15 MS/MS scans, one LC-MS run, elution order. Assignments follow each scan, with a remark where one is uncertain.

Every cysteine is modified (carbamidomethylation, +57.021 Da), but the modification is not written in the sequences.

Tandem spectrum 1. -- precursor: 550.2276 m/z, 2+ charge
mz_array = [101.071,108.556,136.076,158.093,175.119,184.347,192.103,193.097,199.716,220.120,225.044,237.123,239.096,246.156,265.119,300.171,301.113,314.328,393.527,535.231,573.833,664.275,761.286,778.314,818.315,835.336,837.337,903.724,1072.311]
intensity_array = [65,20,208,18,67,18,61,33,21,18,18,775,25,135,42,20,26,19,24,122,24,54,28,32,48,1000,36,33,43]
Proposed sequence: TYGNECEAR
Probability: 0.98
Calculated mass: 1098.4400 Da | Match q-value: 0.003 | Order not shown by the fragments: T1-Y2, C6-E7
Fragment annotation: 835.336 = y7, 237.123 = a2, 136.076 = immonium Y, 246.156 = y2, 535.231 = y4, 175.119 = y1, 664.275 = y5, 818.315 = y7-NH3, 265.119 = b2, 778.314 = y6, 761.286 = y6-NH3, 301.113 = int. GNE, 158.093 = y1-NH3

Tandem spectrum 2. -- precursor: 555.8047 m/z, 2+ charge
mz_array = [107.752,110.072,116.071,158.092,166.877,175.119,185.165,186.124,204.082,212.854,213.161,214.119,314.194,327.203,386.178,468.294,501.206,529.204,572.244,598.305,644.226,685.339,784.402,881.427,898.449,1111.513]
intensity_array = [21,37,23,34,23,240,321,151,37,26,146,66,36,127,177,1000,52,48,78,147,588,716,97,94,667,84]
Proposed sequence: IVNVSSQAHR
Probability: 0.95
Calculated mass: 1109.5942 Da | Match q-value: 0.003 | Order not shown by the fragments: I1-V2, S6-H9
Fragment annotation: 685.339 = y6, 898.449 = y8, 185.165 = a2, 175.119 = y1, 186.124 = int. VN-CO, 598.305 = y5, 213.161 = b2, 327.203 = b3, 784.402 = y7, 881.427 = y8-NH3, 214.119 = int. VN, 110.072 = immonium H, 158.092 = y1-NH3

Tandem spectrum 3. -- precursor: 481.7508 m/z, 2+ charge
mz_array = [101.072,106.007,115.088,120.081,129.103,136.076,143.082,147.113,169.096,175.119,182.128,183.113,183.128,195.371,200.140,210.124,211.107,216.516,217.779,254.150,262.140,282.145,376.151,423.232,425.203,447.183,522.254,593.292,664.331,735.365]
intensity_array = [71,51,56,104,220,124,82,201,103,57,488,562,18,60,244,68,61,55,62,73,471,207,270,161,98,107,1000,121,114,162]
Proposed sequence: QVAAAPYDK
Probability: 0.99
Calculated mass: 961.4869 Da | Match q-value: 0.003 | Order not shown by the fragments: Q1-V2
Fragment annotation: 522.254 = y4, 262.140 = y2, 376.151 = int. PYD, 200.140 = a2, 129.103 = y1-H2O, 282.145 = b3-NH3, 147.113 = y1, 735.365 = y7, 423.232 = b5-H2O, 136.076 = immonium Y, 593.292 = y5, 664.331 = y6, 169.096 = int. AP, 425.203 = y3, 143.082 = int. AA, 101.072 = a1, 210.124 = b2-H2O, 211.107 = b2-NH3, 115.088 = int. AA-CO

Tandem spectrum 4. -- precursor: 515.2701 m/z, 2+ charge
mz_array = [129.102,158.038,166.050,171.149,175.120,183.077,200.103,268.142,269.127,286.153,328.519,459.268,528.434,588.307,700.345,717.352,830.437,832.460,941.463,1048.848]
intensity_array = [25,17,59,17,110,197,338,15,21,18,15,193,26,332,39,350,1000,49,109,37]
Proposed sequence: AQLEEGVQR
Probability: 0.95
Calculated mass: 1028.5251 Da | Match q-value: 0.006 | Order not shown by the fragments: A1-Q2, G6-Q8
Fragment annotation: 830.437 = y7, 717.352 = y6, 200.103 = b2, 588.307 = y5, 183.077 = b2-NH3, 459.268 = y4, 175.120 = y1, 941.463 = y8-NH3, 286.153 = y2-NH3

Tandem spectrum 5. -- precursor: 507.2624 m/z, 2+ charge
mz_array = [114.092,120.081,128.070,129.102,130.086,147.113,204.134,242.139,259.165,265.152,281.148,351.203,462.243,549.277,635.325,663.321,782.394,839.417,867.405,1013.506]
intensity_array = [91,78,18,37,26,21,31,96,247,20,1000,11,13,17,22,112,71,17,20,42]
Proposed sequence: RASFSNFGK
Probability: 0.95
Calculated mass: 1012.5090 Da | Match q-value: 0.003 | Order not shown by the fragments: R1-F4
Fragment annotation: 663.321 = b6, 120.081 = immonium F, 129.102 = y1-H2O, 204.134 = y2, 130.086 = y1-NH3, 635.325 = a6, 147.113 = y1, 867.405 = b8, 839.417 = a8, 549.277 = b5, 462.243 = b4, 351.203 = y3

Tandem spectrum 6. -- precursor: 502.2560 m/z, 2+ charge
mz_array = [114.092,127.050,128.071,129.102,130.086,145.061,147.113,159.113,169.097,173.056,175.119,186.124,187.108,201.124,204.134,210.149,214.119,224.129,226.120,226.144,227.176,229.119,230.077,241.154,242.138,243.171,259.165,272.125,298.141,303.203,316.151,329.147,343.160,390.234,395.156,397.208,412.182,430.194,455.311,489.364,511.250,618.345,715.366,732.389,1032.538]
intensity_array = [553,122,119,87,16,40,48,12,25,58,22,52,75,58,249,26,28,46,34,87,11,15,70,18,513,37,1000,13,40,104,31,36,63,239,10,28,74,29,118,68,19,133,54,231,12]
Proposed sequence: GDVNDISVGK
Probability: 0.98
Calculated mass: 1002.4982 Da | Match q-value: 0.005 | Order not shown by the fragments: G1-D2, D5-I6
Fragment annotation: 204.134 = y2, 390.234 = y4, 732.389 = y7, 618.345 = y6, 303.203 = y3, 129.102 = y1-H2O, 187.108 = y2-NH3, 343.160 = int. NDI, 173.056 = b2, 715.366 = y7-NH3, 186.124 = y2-H2O, 147.113 = y1, 298.141 = int. DIS-H2O, 145.061 = a2, 329.147 = int. DVN, 316.151 = int. DIS, 430.194 = int. NDIS, 130.086 = y1-NH3, 272.125 = b3

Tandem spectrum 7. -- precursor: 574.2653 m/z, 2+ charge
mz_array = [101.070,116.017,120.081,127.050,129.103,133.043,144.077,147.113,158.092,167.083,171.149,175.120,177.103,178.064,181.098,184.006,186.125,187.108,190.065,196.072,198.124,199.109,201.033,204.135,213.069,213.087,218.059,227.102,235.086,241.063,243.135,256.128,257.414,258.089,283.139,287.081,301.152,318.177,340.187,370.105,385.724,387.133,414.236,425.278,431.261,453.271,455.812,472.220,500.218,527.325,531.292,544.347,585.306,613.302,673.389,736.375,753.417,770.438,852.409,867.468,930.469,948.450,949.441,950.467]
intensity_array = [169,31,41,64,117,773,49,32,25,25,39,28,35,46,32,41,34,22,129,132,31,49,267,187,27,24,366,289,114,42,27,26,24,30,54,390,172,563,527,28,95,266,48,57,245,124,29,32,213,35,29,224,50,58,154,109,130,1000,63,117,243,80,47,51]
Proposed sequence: GCCPELINGK
Probability: 0.99
Calculated mass: 1146.5162 Da | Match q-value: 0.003 | Order not shown by the fragments: G1-C2
Fragment annotation: 770.438 = y7, 133.043 = immonium C(cam), 318.177 = y3, 340.187 = int. PEL, 218.059 = b2, 227.102 = int. PE, 387.133 = int. CPE, 431.261 = y4, 930.469 = y8, 544.347 = y5, 500.218 = int. CPEL, 204.135 = y2, 301.152 = y3-NH3, 673.389 = y6, 753.417 = y7-NH3, 190.065 = a2, 453.271 = int. PELI, 129.103 = y1-H2O, 385.724 = y7^2, 199.109 = int. PE-CO, 414.236 = y4-NH3, 186.125 = y2-H2O, 147.113 = y1, 258.089 = int. CP, 243.135 = int. EL, 187.108 = y2-NH3

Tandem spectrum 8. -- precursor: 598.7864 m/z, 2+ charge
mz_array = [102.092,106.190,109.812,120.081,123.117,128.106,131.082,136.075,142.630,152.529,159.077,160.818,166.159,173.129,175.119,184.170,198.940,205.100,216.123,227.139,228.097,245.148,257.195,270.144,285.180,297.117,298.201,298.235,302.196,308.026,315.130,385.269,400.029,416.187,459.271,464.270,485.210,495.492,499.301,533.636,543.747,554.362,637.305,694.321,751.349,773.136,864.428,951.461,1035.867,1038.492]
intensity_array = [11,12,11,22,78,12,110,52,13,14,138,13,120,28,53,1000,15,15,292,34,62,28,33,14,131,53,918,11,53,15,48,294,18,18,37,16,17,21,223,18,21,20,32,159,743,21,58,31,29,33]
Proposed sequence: no reliable match

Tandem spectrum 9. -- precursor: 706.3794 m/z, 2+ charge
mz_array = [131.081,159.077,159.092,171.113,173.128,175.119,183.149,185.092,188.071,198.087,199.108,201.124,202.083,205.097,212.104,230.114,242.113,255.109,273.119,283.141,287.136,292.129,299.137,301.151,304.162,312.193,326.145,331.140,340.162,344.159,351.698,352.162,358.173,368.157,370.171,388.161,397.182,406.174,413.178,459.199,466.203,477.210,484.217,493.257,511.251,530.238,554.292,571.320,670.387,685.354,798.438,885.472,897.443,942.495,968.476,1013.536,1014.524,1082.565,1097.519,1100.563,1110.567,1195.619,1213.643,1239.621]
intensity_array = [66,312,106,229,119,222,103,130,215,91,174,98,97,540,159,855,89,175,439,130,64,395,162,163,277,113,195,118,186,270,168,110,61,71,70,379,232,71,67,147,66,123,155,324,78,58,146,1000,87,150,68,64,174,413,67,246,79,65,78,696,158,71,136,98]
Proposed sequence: TPLSAGSQVPPTTR
Probability: 0.99
Calculated mass: 1410.7467 Da | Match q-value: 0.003 | Order not shown by the fragments: T1-P2, P10-T13
Fragment annotation: 571.320 = y5, 1100.563 = y11, 273.119 = int. GSQ, 942.495 = y9, 344.159 = int. AGSQ, 1013.536 = y10, 171.113 = a2, 175.119 = y1, 255.109 = int. GSQ-H2O, 199.108 = b2, 554.292 = y5-NH3, 1213.643 = y12, 312.193 = b3, 670.387 = y6, 1195.619 = y12-H2O, 798.438 = y7, 1082.565 = y11-H2O, 885.472 = y8

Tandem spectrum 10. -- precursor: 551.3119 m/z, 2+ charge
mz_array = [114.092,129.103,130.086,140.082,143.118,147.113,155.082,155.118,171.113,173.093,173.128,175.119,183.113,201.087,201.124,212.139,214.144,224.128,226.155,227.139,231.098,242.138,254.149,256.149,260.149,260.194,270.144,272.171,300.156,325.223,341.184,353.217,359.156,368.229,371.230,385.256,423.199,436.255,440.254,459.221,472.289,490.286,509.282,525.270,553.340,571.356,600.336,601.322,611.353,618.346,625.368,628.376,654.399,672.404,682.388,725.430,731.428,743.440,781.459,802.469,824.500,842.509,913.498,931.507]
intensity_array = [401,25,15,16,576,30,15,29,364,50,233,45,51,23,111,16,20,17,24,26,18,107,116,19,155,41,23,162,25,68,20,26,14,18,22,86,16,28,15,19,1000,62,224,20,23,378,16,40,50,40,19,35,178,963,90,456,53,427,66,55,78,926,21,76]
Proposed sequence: AVEAIQTEIK
Probability: 0.95
Calculated mass: 1100.6077 Da | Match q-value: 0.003 | Order not shown by the fragments: A1-V2, T7-E8
Fragment annotation: 143.118 = a2, 171.113 = b2, 931.507 = y8, 490.286 = y4, 802.469 = y7, 731.428 = y6, 260.194 = y2, 618.346 = y5, 601.322 = y5-NH3, 147.113 = y1, 129.103 = y1-H2O, 300.156 = b3, 371.230 = y3-H2O, 913.498 = y8-H2O, 600.336 = y5-H2O, 130.086 = y1-NH3

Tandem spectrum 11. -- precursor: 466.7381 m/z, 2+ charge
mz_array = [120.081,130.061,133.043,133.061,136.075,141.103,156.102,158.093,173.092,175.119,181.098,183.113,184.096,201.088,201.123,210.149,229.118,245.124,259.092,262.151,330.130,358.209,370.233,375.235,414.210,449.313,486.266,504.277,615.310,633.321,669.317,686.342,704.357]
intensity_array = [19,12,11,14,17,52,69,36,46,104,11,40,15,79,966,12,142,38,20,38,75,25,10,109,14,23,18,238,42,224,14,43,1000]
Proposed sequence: DIAEELSR
Probability: 0.98
Calculated mass: 931.4611 Da | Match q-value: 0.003 | Order not shown by the fragments: D1-I2
Fragment annotation: 704.357 = y6, 201.123 = a2, 504.277 = y4, 633.321 = y5, 229.118 = b2, 375.235 = y3, 175.119 = y1, 201.088 = int. AE, 330.130 = int. AEE, 173.092 = int. AE-CO, 686.342 = y6-H2O, 615.310 = y5-H2O, 245.124 = y2-NH3, 262.151 = y2, 158.093 = y1-NH3, 358.209 = y3-NH3, 259.092 = int. EE, 486.266 = y4-H2O

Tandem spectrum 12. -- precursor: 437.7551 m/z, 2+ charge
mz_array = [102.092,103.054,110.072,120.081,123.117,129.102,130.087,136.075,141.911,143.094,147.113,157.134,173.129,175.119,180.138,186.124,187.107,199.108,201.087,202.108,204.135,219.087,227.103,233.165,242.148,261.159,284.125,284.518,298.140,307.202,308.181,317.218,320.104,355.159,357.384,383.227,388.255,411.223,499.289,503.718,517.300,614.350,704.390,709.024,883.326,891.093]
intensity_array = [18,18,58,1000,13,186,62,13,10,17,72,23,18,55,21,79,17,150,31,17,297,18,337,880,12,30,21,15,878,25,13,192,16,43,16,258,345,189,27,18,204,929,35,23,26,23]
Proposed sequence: FIPEAIGK
Probability: 0.98
Calculated mass: 873.4960 Da | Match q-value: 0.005 | Order not shown by the fragments: F1-I2
Fragment annotation: 120.081 = immonium F, 614.350 = y6, 233.165 = a2, 298.140 = int. PEA, 388.255 = y4, 227.103 = int. PE, 204.135 = y2, 517.300 = y5, 317.218 = y3, 411.223 = int. IPEA, 129.102 = y1-H2O, 199.108 = int. PE-CO, 186.124 = y2-H2O, 147.113 = y1, 130.087 = y1-NH3, 201.087 = int. EA, 261.159 = b2, 499.289 = y5-H2O, 187.107 = y2-NH3, 242.148 = int. AIG

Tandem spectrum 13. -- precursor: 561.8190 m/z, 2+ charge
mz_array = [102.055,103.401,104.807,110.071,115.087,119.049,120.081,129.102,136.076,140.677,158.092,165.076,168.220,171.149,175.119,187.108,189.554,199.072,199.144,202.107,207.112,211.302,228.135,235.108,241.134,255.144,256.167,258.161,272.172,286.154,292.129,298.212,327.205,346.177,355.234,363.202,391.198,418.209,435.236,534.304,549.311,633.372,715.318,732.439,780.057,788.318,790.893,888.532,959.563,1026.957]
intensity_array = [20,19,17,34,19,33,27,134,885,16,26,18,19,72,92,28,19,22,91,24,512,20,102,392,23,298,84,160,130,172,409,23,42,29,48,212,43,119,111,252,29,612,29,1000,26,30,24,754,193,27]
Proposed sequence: YAGVVVVYPR
Probability: 0.99
Calculated mass: 1121.6233 Da | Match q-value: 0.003 | Order not shown by the fragments: none
Fragment annotation: 732.439 = y6, 136.076 = immonium Y, 888.532 = y8, 633.372 = y5, 207.112 = a2, 292.129 = b3, 235.108 = b2, 255.144 = y2-NH3, 534.304 = y4, 363.202 = a4, 959.563 = y9, 272.172 = y2, 418.209 = y3-NH3, 435.236 = y3, 228.135 = int. AGV, 175.119 = y1, 199.144 = int. VV, 256.167 = int. GVV, 171.149 = int. VV-CO, 355.234 = int. GVVV, 391.198 = b4, 327.205 = int. AGVV, 158.092 = y1-NH3, 298.212 = int. VVV

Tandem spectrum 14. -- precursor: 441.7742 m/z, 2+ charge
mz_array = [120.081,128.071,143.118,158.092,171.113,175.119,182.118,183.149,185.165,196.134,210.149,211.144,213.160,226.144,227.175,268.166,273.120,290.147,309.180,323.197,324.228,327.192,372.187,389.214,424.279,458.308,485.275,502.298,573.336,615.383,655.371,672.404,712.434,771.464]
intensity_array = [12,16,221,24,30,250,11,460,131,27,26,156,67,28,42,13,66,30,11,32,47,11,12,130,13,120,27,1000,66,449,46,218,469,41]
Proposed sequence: GLPILVDR
Probability: 0.95
Calculated mass: 881.5335 Da | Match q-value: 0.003 | Order not shown by the fragments: G1-L2
Fragment annotation: 502.298 = y4, 712.434 = y6, 183.149 = int. LP-CO, 615.383 = y5, 175.119 = y1, 143.118 = a2, 211.144 = int. LP, 185.165 = int. LV-CO, 389.214 = y3, 213.160 = int. LV, 273.120 = y2-NH3, 324.228 = int. LPI, 227.175 = int. IL, 290.147 = y2, 171.113 = b2, 485.275 = y4-NH3, 158.092 = y1-NH3, 268.166 = b3, 372.187 = y3-NH3

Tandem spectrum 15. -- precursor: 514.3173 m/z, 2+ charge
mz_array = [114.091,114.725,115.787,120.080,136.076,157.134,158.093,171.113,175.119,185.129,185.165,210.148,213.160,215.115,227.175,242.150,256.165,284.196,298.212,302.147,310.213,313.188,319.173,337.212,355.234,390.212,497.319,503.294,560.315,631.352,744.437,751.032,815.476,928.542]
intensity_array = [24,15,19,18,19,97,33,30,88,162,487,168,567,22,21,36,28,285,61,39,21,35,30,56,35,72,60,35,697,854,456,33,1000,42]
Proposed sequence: VLALAGLASGR
Probability: 0.99
Calculated mass: 1026.6186 Da | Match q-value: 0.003 | Order not shown by the fragments: V1-L2, S9-G10
Fragment annotation: 815.476 = y9, 631.352 = y7, 560.315 = y6, 213.160 = b2, 185.165 = a2, 744.437 = y8, 284.196 = b3, 185.129 = int. LA, 157.134 = int. LA-CO, 175.119 = y1, 390.212 = y4, 298.212 = int. LAL, 302.147 = y3-NH3, 242.150 = int. LAG, 355.234 = int. LAGL, 503.294 = y5, 313.188 = int. ALAG, 158.093 = y1-NH3, 319.173 = y3, 171.113 = int. GL, 256.165 = int. ALA, 215.115 = y2-NH3

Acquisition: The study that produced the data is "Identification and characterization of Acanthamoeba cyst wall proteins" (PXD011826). The analysed material came from Acanthamoeba castellanii str. Neff. Proteomic identification of cyst wall proteins of Acanthamoeba castellanii from purified mature cyst walls. Biological replicates were digested in solution or in gel with trypsin or chymotrypsin and analysed by LC-MS/MS to identify lectin families. Sample details: strain: Neff; material: purified mature cyst walls. Cleavage enzyme: trypsin.